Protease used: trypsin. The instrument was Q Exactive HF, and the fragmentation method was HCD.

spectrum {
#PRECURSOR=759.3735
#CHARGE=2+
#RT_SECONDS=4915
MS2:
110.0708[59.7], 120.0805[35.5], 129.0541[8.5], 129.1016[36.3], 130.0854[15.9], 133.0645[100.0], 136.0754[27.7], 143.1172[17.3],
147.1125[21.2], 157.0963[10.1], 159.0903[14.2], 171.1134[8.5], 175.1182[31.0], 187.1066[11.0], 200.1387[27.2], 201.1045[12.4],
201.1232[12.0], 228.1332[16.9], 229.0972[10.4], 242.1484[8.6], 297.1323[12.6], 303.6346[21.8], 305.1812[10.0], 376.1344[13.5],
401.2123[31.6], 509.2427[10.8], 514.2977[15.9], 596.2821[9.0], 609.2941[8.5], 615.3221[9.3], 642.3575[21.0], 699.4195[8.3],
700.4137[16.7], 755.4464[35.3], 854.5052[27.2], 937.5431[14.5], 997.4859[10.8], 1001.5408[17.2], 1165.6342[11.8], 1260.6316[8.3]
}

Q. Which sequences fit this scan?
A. SSNPMM(+15.99)VLQLPER 95%

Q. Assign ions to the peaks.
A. y(6) = 755.4464, y(3) = 401.2123, y(1) = 175.1182, y(7) = 854.5052, y(5) = 642.3575, y(8) = 1001.5408, y(4) = 514.2977, y(8)-CH4SO = 937.5431, internal PMM(+15.99) = 376.1344, y(10)-CH4SO = 1165.6342, y(10)^2 = 615.3221

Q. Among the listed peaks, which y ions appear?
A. y1, y3, y4, y5, y6, y7, y8 and y10.